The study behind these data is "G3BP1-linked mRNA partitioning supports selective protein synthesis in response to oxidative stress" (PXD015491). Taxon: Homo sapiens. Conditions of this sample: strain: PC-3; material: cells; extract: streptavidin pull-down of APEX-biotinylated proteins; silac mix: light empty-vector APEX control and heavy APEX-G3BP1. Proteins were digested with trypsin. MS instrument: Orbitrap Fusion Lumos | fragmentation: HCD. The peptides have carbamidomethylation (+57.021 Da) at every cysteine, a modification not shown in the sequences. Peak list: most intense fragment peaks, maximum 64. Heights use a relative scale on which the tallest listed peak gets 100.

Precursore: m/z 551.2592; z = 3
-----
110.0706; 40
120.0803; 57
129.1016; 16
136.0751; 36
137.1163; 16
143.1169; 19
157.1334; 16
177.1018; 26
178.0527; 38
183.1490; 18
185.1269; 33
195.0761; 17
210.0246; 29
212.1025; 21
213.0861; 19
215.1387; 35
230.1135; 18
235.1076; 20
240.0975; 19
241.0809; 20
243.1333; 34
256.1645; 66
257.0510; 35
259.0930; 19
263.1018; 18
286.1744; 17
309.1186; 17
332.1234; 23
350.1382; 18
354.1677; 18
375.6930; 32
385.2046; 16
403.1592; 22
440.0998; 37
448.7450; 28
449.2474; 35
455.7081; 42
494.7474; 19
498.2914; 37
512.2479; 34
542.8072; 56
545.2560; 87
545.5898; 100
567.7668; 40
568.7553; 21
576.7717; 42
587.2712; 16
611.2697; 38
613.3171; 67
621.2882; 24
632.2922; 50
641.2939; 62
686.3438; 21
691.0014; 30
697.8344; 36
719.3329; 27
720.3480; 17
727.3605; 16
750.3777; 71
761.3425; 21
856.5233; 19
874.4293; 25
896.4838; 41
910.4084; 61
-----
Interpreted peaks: 185.1269 y1 +R(+10.01), 256.1645 y2 +A, 385.2046 y3 +E, 498.2914 y4 +L, 613.3171 y5 +D, 750.3777 y6 +H, 375.6930 y6²⁺, 910.4084 y7 +C, 455.7081 y7²⁺, 512.2479 y8²⁺ +I, 576.7717 y9²⁺ +E, 641.2939 y10²⁺ +E, 697.8344 y11²⁺ +L, 567.7668 y9-H2O²⁺, 632.2922 y10-H2O²⁺, 240.0975 b2-H2O, 241.0809 b2-NH3, 354.1677 b3-NH3, 611.2697 b5-H2O, 230.1135 a2, 545.2560 prec-H2O³⁺, 215.1387 EL-CO internal, 243.1333 EL internal, 259.0930 EE internal, 110.0706 immonium H, 545.5898 prec-H2O³⁺ 13C
Top candidate: QELEEICHDLEAR(+10.01)
Chance of being right: 0.99
Mods: a heavy SILAC label on R13; Elemental formula: C61[13C]6H108N16[15N]4O26S; Calculated mass: 1650.7547 Da; Precursor error: +0.6 ppm; Matched intensity: 54%; Bonds covered: 11 of 12; Neutral mass: 1650.756 Da